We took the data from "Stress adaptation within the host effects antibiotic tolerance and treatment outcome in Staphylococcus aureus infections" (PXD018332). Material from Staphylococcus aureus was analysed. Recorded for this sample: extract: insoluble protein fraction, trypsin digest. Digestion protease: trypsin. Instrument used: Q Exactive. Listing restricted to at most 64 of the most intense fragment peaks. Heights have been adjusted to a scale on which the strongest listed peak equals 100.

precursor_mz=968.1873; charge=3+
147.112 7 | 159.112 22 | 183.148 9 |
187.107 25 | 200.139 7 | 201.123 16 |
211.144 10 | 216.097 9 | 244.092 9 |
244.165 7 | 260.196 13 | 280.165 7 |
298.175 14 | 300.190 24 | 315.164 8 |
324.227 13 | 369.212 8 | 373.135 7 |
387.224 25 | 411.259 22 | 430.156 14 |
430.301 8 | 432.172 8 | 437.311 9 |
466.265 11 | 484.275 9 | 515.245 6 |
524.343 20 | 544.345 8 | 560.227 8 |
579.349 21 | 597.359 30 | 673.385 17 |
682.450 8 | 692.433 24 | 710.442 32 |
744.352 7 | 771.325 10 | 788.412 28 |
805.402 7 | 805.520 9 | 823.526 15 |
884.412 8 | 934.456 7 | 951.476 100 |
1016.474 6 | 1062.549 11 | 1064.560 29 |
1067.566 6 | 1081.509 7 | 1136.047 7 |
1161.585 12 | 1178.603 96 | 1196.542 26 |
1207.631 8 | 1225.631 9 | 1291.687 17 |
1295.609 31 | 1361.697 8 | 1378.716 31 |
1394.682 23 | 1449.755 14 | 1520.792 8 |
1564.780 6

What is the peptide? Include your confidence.
  SVISPIIITNTDQAASINIYDENAVIK (confidence 0.99)

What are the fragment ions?
- 147.112: y1
- 159.112: a2
- 183.148: internal PI-CO
- 187.107: b2
- 201.123: internal IS
- 211.144: internal PI
- 216.097: internal TN
- 244.092: internal DQ
- 260.196: y2
- 280.165: internal ISP-H2O
- 298.175: internal ISP
- 300.190: b3
- 315.164: internal SIN
- 324.227: internal PII
- 369.212: b4-H2O
- 387.224: b4
- 411.259: internal ISPI
- 430.156: internal DENA
- 430.301: y4
- 432.172: internal TNTD
- 437.311: internal PIII
- 466.265: b5-H2O
- 484.275: b5
- 544.345: y5
- 579.349: b6-H2O
- 597.359: b6
- 673.385: y6
- 682.450: a7
- 692.433: b7-H2O
- 710.442: b7
- 788.412: y7
- 805.520: b8-H2O
- 823.526: b8
- 934.456: y8-NH3
- 951.476: y8
- 1064.560: y9
- 1161.585: y10-NH3
- 1178.603: y10
- 1291.687: y11
- 1361.697: y12-NH3
- 1378.716: y12
- 1449.755: y13
- 1520.792: y14

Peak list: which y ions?
y1, y2, y4, y5, y6, y7, y8, y9, y10, y11, y12, y13 and y14.

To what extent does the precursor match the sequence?
The calculated m/z equals 968.1851; accordingly, the error equals +2.3 ppm.